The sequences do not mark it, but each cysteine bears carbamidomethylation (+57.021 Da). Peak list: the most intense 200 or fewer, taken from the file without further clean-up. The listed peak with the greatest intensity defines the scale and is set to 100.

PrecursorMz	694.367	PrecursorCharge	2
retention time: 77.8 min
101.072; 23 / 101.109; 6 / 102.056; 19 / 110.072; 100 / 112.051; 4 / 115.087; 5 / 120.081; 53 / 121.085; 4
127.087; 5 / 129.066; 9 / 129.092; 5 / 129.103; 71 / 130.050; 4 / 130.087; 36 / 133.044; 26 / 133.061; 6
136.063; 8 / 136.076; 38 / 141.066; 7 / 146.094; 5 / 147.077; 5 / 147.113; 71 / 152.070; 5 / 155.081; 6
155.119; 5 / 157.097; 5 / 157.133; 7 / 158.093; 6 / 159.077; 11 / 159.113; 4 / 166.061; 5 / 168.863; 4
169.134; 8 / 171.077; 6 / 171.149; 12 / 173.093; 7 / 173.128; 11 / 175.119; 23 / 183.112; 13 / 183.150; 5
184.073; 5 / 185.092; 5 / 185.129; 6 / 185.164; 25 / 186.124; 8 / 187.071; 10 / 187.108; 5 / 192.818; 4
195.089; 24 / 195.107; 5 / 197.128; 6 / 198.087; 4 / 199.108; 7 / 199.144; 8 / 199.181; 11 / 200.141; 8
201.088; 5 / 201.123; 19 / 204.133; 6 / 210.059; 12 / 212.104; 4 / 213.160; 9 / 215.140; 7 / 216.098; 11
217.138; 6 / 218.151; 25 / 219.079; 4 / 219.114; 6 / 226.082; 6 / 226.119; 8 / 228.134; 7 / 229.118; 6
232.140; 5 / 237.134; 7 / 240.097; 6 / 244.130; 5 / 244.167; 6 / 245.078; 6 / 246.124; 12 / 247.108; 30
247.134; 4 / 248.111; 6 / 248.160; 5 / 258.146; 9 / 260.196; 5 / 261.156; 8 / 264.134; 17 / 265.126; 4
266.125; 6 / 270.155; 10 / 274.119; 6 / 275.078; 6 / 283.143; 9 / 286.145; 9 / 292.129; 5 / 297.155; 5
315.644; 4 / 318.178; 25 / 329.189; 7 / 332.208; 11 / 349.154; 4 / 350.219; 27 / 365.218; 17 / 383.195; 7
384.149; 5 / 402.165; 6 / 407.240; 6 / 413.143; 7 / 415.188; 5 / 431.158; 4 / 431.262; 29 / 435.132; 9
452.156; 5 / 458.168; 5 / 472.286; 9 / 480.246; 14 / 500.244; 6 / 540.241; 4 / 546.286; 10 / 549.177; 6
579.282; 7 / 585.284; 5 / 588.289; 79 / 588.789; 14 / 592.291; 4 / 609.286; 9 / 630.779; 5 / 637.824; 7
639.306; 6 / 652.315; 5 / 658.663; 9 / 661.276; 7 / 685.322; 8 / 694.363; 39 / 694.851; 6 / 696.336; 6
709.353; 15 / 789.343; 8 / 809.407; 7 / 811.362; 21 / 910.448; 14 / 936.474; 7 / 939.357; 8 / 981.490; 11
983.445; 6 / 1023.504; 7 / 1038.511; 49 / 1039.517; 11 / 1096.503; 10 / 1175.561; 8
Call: LVHGATSIEDFAK (0.99)
PTMs: none
Theoretical neutral mass: 1386.7143 Da
Intensity explained: 50%
Backbone bonds with an ion: 11 of 12
Organism: Caenorhabditis elegans
Observed mass: 1386.719 Da
Order not shown by the fragments: S7-I8
Annotation: 101.072: internal-GA-CO, 101.109: imm. K, 102.056: imm. E, 110.072: imm. H, 120.081: imm. F, 121.085: imm. F+i, 129.066: internal-GA, 129.103: y1-H2O, 130.087: y1-NH3, 147.113: y1, 155.081: internal-AT-H2O, 173.093: internal-AT, 185.164: a2, 195.089: internal-HG, 200.141: y2-H2O, 201.123: y2-NH3, 213.160: b2, 218.151: y2, 219.114: internal-FA, 237.134: internal-VH, 245.078: internal-ED, 266.125: internal-HGA, 332.208: b3-H2O, 350.219: b3, 365.218: y3, 407.240: b4, 480.246: y4, 579.282: y11-H2O^2, 588.289: y11^2, 588.789: y11^2+i, 609.286: y5, 637.824: y12^2, 694.363: parent^2, 809.407: y7, 910.448: y8, 981.490: y9, 1023.504: b10, 1038.511: y10, 1039.517: y10+i, 1175.561: y11

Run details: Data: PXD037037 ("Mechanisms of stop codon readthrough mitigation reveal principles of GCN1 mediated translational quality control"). The study covers Caenorhabditis elegans and Homo sapiens. Enzyme: trypsin. Data were collected with HCD fragmentation on Q Exactive HF.